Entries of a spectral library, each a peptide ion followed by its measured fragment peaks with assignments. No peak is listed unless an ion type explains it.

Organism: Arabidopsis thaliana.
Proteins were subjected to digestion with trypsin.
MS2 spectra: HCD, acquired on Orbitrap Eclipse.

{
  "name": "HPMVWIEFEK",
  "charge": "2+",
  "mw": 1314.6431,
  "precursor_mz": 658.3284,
  "msms": [[102.054,11,"imm. E"],[110.071,100,"imm. H"],[120.080,46,"imm. F"],[129.102,23,"y1-18"],[130.086,18,"y1-17"],[147.112,38,"y1"],[159.091,11,"imm. W"],[201.104,18,"int PM-28"],[229.100,39,"int PM"],[235.118,78,"b2"],[258.144,26,"y2-18"],[276.153,17,"y2"],[328.166,23,"int PMV"],[348.147,42,"b3-18"],[423.223,29,"y3"],[552.266,13,"y4"],[589.801,20,"y9^2+"],[649.322,62,"parent-18^2+"],[665.342,21,"y5"],[851.425,33,"y6"],[875.427,27,"b7-18"],[893.432,17,"b7"],[950.501,26,"y7"],[1022.494,18,"b8-18"],[1081.535,33,"y8"],[1178.587,43,"y9"]]
}
Posterior probability: 99%

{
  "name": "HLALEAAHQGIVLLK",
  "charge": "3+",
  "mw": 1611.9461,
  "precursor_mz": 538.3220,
  "msms": [[110.071,100,"imm. H"],[129.102,29,"y1-18"],[130.086,31,"y1-17"],[147.112,58,"y1"],[157.133,7,"int LA-28"],[185.128,9,"int LA"],[185.164,8,"int IV-28"],[213.160,13,"int IV"],[223.155,67,"a2"],[242.186,8,"y2-18"],[251.150,79,"b2"],[260.196,33,"y2"],[270.182,8,"int GIV"],[304.176,9,"b3-18"],[322.185,9,"b3"],[373.282,13,"y3"],[422.226,18,"b8^2+"],[435.268,6,"b4"],[454.288,25,"y8^2+"],[472.346,10,"y4"],[486.258,16,"b9^2+"],[514.767,52,"b10^2+"],[532.651,9,"parent-17^3+"],[564.314,14,"b5"],[571.309,83,"b11^2+"],[620.843,72,"b12^2+"],[635.355,13,"b6"],[642.456,28,"y6"],[646.389,10,"y12^2+"],[646.890,15,"y12^2+ isotope"],[677.385,20,"b13^2+"],[681.908,36,"y13^2+"],[706.388,36,"b7"],[738.450,18,"y14^2+"],[738.952,23,"y14^2+ isotope"],[770.512,27,"y7"],[907.576,15,"y8"],[978.608,8,"y9"],[1178.687,9,"y11"]]
}
Posterior probability: 99%

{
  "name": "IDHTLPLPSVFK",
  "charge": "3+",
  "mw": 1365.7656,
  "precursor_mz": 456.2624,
  "msms": [[110.071,10,"imm. H"],[120.080,9,"imm. F"],[129.101,8,"y1-18"],[147.112,11,"y1"],[185.091,16,"int PS"],[266.150,21,"int PSV-18"],[276.172,6,"y2-18"],[284.159,26,"int PSV"],[289.169,23,"y5^2+"],[294.181,44,"y2"],[330.180,18,"b6-18^2+"],[339.184,12,"b6^2+"],[366.175,10,"b3"],[393.249,13,"y3"],[449.216,18,"b4-18"],[467.226,22,"b4"],[480.282,18,"y4"],[562.297,37,"b5-18"],[577.334,100,"y5"],[580.310,41,"b5"],[677.362,11,"b6"]]
}
Posterior probability: 99%